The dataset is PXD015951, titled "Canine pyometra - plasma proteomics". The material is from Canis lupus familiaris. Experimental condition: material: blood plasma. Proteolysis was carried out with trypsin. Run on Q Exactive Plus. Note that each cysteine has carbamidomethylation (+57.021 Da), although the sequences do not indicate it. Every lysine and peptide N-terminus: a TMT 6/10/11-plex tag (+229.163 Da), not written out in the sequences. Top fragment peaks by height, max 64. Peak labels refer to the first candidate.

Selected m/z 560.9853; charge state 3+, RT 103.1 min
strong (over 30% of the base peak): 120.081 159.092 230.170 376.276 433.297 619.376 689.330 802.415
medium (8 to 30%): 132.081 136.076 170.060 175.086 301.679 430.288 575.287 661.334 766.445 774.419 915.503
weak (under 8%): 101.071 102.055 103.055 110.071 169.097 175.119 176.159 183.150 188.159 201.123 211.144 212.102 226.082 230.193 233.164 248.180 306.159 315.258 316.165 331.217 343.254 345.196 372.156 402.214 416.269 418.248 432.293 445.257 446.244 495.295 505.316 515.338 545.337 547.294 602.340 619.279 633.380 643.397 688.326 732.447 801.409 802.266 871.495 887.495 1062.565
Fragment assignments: 376.276 y1 +K; 433.297 y2 +G; 619.376 y3 +W; 766.445 y4 +F; 345.196 b1 +D; 446.244 b2 +T; 575.287 b3 +E; 689.330 b4 +N; 802.415 b5 +I; 915.503 b6 +L; 1062.565 b7 +F; 416.269 y2-NH3; 301.679 y3-NH3^2; 418.248 a2; 547.294 a3; 661.334 a4; 774.419 a5; 102.055 Imm-E; 120.081 Imm-F; 159.092 Imm-W; 230.170 tag ion
Top hit: DTENILFWGK
Match confidence: very strong, 99%
Elemental formula: C73[13C]8H123N15[15N]2O21 | Theoretical neutral mass: 1679.9289 Da | Precursor error: +3.1 ppm | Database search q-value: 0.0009 | From protein: Serpin family A member 3 (SERPINA3, A0A8P0NIS8) | Measured neutral mass: 1679.934 Da